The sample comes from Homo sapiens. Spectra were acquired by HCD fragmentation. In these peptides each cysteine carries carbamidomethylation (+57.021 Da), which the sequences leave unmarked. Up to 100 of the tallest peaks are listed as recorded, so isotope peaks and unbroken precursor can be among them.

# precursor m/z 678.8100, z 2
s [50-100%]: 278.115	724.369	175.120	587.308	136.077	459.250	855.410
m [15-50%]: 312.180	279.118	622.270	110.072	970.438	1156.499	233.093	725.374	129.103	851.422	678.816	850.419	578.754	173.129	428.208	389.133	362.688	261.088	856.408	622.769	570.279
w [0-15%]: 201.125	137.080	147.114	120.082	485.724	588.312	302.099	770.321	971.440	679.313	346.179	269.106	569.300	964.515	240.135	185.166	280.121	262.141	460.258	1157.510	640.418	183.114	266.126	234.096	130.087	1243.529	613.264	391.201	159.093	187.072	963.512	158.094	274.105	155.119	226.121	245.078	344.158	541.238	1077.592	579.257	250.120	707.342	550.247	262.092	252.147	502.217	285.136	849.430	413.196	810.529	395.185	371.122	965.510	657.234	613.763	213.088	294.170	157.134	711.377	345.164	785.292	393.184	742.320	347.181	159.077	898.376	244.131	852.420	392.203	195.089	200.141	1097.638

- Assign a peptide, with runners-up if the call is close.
  LSGEDMHQFHR 0.99

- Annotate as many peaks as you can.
  175.120 [y_1], 312.180 [y_2], 459.250 [y_3], 587.308 [y_4], 724.369 [y_5], 362.688 [y_5++], 855.410 [y_6], 428.208 [y_6++], 970.438 [y_7], 485.724 [y_7++], 550.247 [y_8++], 1156.499 [y_9], 578.754 [y_9++], 1243.529 [y_10], 622.270 [y_10++], 201.125 [b_2], 502.217 [b_5], 770.321 [b_7], 898.376 [b_8], 158.094 [y_1-NH3], 294.170 [y_2-H2O], 569.300 [y_4-H2O], 570.279 [y_4-NH3], 707.342 [y_5-NH3], 541.238 [y_8-H2O++], 613.264 [y_10-H2O++], 183.114 [b_2-H2O], 240.135 [b_3-H2O], 173.129 [a_2], 742.320 [a_7], 678.816 [precursor++], 159.077 [internal GE-CO], 187.072 [internal GE], 245.078 [internal ED], 266.126 [internal HQ], 269.106 [internal MH], 274.105 [internal SGE], 285.136 [internal FH], 302.099 [internal GED], 389.133 [internal SGED], 413.196 [internal HQF], 110.072 [immonium H], 120.082 [immonium F], 579.257 [y_9++ isotope], 588.312 [y_4 isotope], 613.763 [y_10-H2O++ isotope], 622.769 [y_10++ isotope], 679.313 [precursor++ isotope], 725.374 [y_5 isotope], 856.408 [y_6 isotope], 971.440 [y_7 isotope], 1157.510 [y_9 isotope]

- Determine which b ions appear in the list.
  b2, b5, b7 and b8.

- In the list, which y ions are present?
  y1, y2, y3, y4, y5, y6, y7, y8, y9 and y10.

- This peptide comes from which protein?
  Translin-associated protein X (TSNAX, Q99598), residues 108 to 118.